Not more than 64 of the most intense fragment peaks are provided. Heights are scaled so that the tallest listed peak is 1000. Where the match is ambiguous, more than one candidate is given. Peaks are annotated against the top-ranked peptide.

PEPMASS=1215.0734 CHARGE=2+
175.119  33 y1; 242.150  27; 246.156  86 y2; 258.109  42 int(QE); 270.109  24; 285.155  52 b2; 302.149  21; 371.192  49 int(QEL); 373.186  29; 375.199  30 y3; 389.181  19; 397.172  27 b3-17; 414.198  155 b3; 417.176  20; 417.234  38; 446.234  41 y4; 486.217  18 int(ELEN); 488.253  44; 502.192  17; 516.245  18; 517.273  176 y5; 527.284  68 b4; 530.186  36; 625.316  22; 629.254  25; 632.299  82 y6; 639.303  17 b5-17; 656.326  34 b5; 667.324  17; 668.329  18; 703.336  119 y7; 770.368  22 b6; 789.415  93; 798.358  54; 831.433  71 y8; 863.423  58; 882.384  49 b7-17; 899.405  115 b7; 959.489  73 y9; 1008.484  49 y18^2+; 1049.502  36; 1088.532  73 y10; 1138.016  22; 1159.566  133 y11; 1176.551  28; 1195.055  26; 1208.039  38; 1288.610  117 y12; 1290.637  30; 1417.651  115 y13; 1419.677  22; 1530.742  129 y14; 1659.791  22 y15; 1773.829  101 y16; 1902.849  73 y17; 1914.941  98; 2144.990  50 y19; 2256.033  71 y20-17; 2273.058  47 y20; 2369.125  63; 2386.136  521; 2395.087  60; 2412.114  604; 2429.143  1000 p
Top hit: [+43.0058]-LQELENELEEAEQKADAAEAR - 0.80 / anything else - 0.20
Precursor neutral mass: 2428.132 Da

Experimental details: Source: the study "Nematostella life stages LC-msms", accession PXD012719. organism=Nematostella vectensis. The digesting enzyme was trypsin. The instrument in this experiment was Q Exactive. Fragment peaks have been charge-reduced to 1+ wherever their charge could be determined.